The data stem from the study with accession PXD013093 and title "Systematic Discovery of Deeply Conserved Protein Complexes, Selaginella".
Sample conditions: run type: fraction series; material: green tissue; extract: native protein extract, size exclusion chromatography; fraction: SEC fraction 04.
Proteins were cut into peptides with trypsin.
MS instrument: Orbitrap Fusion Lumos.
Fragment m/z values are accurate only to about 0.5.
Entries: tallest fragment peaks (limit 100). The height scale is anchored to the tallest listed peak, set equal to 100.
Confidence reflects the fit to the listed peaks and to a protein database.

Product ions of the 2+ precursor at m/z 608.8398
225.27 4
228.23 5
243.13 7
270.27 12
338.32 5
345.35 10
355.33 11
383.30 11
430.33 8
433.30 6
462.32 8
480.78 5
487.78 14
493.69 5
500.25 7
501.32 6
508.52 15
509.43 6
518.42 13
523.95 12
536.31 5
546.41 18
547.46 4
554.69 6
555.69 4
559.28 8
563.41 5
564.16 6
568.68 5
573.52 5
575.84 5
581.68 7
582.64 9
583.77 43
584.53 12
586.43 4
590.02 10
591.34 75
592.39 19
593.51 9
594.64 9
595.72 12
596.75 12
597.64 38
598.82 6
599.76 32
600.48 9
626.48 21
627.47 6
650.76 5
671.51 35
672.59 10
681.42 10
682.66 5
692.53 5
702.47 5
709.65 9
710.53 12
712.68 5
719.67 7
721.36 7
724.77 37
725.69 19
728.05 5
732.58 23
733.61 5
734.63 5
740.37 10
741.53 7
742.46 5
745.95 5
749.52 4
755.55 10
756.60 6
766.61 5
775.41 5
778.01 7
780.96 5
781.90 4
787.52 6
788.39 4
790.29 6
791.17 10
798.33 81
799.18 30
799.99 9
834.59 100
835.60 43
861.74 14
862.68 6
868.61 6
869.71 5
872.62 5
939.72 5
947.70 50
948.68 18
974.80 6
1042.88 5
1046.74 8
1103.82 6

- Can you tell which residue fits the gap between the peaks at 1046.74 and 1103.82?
  The gap amounts to 57.08; the matching residue is glycine (G) at residue mass 57.02.

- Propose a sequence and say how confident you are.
  IGVIYYYGLR 99%

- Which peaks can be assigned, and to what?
  270.27 b3 | 345.35 y3 | 355.33 a4 | 383.30 b4 | 508.52 y4 | 509.43 y4 iso1 | 523.95 y8++ | 546.41 b5 | 547.46 b5 iso1 | 599.76 prec-H2O++ | 671.51 y5 | 672.59 y5 iso1 | 709.65 b6 | 834.59 y6 | 835.60 y6 iso1 | 872.62 b7 | 947.70 y7 | 948.68 y7 iso1 | 1042.88 b9 | 1046.74 y8 | 1103.82 y9

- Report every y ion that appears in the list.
  y3, y4, y5, y6, y7, y8 and y9.

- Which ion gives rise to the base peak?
  m/z 834.59 is identified as y6, representing the last 6 residues (YYYGLR), charge 1+.

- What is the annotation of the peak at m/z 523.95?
  The signal at m/z 523.95 corresponds to y8++, namely the last 8 residues (VIYYYGLR), charge 2+.